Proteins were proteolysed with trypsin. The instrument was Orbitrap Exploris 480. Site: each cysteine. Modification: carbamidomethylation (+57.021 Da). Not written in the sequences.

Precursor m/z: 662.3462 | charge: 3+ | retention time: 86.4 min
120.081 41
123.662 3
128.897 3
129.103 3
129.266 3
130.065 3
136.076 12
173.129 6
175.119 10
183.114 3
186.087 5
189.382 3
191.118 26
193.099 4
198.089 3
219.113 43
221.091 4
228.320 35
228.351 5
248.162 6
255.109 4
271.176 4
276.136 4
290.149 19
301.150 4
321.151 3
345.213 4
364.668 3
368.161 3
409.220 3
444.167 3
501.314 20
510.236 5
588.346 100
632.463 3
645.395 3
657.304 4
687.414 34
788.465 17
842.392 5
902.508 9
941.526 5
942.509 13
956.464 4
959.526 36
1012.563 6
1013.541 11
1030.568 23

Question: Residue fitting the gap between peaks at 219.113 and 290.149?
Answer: gap=71.036; residue=alanine (A); residue mass=71.037

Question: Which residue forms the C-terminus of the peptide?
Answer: Arginine, symbol R.

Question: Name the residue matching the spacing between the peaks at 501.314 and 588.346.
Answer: Observed 87.032, residue mass 87.032, matched to serine (S).

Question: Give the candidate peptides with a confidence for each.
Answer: FAAFGYANIAGNTVSGGVLR (prob. 0.99)

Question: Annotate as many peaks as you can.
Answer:
m/z 588.346: y6
m/z 219.113: b2
m/z 120.081: immonium F
m/z 959.526: y10
m/z 687.414: y7
m/z 191.118: a2
m/z 1030.568: y11
m/z 501.314: y5
m/z 290.149: b3
m/z 788.465: y8
m/z 942.509: y10-NH3
m/z 136.076: immonium Y
m/z 1013.541: y11-NH3
m/z 175.119: y1
m/z 902.508: y9
m/z 1012.563: y11-H2O
m/z 186.087: internal AN
m/z 941.526: y10-H2O
m/z 842.392: b8
m/z 221.091: internal GY
m/z 657.304: b6
m/z 271.176: y2-NH3
m/z 193.099: internal GY-CO
m/z 301.150: internal VSGG
m/z 276.136: internal AFG
m/z 368.161: internal FGY